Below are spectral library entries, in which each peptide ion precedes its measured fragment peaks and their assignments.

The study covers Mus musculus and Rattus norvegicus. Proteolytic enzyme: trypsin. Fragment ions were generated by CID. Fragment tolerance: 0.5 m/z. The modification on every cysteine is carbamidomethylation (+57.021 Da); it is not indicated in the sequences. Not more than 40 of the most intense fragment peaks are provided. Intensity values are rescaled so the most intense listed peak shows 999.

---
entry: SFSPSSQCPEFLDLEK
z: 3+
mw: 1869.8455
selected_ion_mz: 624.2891
ms2:
  235.04: 82  # b_2
  322.13: 134  # b_3
  432.21: 88  # b_8-H2O²⁺
  495.69: 792  # y_8²⁺
  504.25: 154  # y_4
  545.23: 101  # b_10-H2O²⁺
  567.35: 113
  575.67: 536  # y_9²⁺
  579.29: 104
  592.54: 82
  630.93: 84  # y_10-H2O²⁺
  661.36: 95
  662.36: 173
  670.71: 138
  671.56: 336
  683.45: 127  # y_11²⁺
  684.50: 85
  703.24: 90  # b_7-H2O
  718.80: 84
  726.68: 99
  727.75: 356
  728.36: 104
  758.10: 125
  764.42: 362  # y_6
  770.47: 85
  774.31: 130
  775.37: 732  # y_13²⁺
  792.24: 360
  793.01: 225
  818.88: 503  # y_14²⁺
  828.63: 140
  857.10: 644
  858.12: 123
  863.46: 118
  873.39: 88
  876.97: 89
  881.34: 199  # b_8
  885.65: 999
  886.42: 226
  990.48: 430  # y_8
Confidence in the match: near certain, 99%

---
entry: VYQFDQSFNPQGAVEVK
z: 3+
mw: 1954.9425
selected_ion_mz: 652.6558
ms2:
  235.06: 95  # a_2
  328.19: 127
  391.17: 137  # b_3
  414.36: 658  # y_8²⁺
  427.20: 148
  471.42: 170  # y_9²⁺
  506.66: 118
  508.04: 100
  515.32: 100
  538.13: 109  # b_4
  574.47: 87
  588.39: 172  # y_11²⁺
  602.35: 375  # y_6
  603.43: 106  # y_6 isotope
  613.08: 123
  616.51: 252
  626.26: 97
  710.19: 98  # y_13²⁺
  722.34: 99
  730.61: 119
  740.35: 100
  763.47: 244
  764.30: 91
  781.40: 184  # b_6
  782.53: 145
  783.51: 210  # y_14²⁺
  788.55: 130
  789.50: 105
  827.44: 708  # y_8
  828.54: 210  # y_8 isotope
  838.60: 104
  847.72: 177  # y_15²⁺
  850.45: 94  # b_7-H2O
  878.44: 999
  941.49: 103  # y_9
  977.70: 170
  1015.50: 98  # b_8
  1091.49: 227
  1129.46: 217  # b_9
  1130.51: 183  # b_9 isotope
Confidence in the match: near certain, 99%

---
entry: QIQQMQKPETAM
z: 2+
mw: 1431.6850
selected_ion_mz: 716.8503
ms2:
  353.18: 158  # b_3-NH3
  456.15: 143
  480.29: 114  # b_4-H2O
  481.22: 368  # b_4-NH3
  509.33: 117
  527.27: 246
  530.23: 84  # y_5-H2O
  548.24: 583  # y_5
  587.37: 221
  596.33: 103  # y_10²⁺
  610.47: 82
  611.39: 174  # b_5-H2O
  612.26: 458  # b_5-NH3
  619.45: 92
  624.66: 248
  629.35: 126  # b_5
  633.53: 284
  642.42: 277  # b_11²⁺
  644.15: 82
  652.37: 87
  667.76: 92
  672.67: 99
  676.41: 999  # y_6
  678.67: 191
  687.25: 201
  690.17: 202
  733.71: 119
  739.36: 337  # b_6-H2O
  740.42: 197  # b_6-H2O isotope
  757.40: 290  # b_6
  786.38: 129  # y_7-H2O
  787.43: 175  # y_7-NH3
  793.32: 83
  804.38: 339  # y_7
  815.55: 92
  867.43: 290  # b_7-H2O
  885.44: 169  # b_7
  935.39: 386  # y_8
  1063.56: 155  # y_9
  1191.68: 177  # y_10
Confidence in the match: near certain, 99%

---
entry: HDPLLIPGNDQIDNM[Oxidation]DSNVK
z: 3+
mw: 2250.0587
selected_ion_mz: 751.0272
ms2:
  384.16: 16
  512.23: 28
  526.45: 22
  562.27: 16  # y_5
  576.36: 58  # b_5
  600.89: 23  # b_11²⁺
  625.24: 20
  648.58: 26
  656.29: 17
  657.28: 48  # b_12²⁺
  657.92: 18
  688.15: 16
  689.36: 527  # b_6
  690.36: 156  # b_6 isotope
  704.45: 21
  708.28: 18
  709.39: 17
  711.26: 77
  718.97: 23
  721.48: 20
  724.36: 47  # y_13-H2O²⁺
  764.19: 23
  773.08: 79
  773.80: 36
  781.97: 999  # y_14²⁺
  782.88: 27
  823.34: 32  # y_7
  829.59: 19
  838.57: 113  # y_15²⁺
  845.68: 29
  868.69: 21
  870.31: 20
  938.34: 112  # y_8
  939.30: 31  # y_8 isotope
  1000.72: 22
  1003.84: 19
  1051.50: 26  # y_9
  1052.79: 61
  1053.49: 39
  1200.54: 26  # b_11
Confidence in the match: near certain, 99%